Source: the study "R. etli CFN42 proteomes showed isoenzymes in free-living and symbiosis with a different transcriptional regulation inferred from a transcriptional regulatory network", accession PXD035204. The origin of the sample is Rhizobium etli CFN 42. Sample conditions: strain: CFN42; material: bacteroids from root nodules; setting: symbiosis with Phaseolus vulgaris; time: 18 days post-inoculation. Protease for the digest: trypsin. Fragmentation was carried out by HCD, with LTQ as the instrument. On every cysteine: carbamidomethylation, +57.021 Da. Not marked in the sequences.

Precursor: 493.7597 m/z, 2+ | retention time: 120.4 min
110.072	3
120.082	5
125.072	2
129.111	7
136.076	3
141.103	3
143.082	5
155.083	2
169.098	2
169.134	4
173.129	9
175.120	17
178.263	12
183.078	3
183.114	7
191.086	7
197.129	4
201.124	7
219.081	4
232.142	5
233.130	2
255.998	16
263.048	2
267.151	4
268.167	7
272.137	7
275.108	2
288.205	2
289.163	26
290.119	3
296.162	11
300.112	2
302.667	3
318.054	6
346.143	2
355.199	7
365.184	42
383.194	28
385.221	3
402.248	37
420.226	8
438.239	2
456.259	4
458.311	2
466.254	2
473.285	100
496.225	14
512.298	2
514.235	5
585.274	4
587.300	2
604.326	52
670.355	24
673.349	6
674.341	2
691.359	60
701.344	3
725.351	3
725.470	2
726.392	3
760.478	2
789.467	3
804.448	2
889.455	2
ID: [Gln->pyro-Glu]-QALSMAINR
Confidence: 99%
Monoisotopic mass: 985.5015 Da
Mass error: +3.4 ppm
Backbone bonds with an ion: 7 of 8
Observed mass: 985.505 Da
Ion assignments: 155.083 (a2); 173.129 (LS-CO internal); 175.120 (y1); 183.078 (b2); 183.114 (LS-H2O internal); 191.086 (SM-CO internal); 201.124 (LS internal); 219.081 (SM internal); 268.167 (a3); 272.137 (y2-NH3); 289.163 (y2); 290.119 (SMA internal); 296.162 (b3); 302.667 (y5++); 355.199 (a4); 365.184 (b4-H2O); 383.194 (b4); 385.221 (y3-NH3); 402.248 (y3); 456.259 (y4-NH3); 473.285 (y4); 496.225 (b5-H2O); 514.235 (b5); 585.274 (b6); 587.300 (y5-NH3); 604.326 (y5); 673.349 (y6-H2O); 691.359 (y6); 804.448 (y7)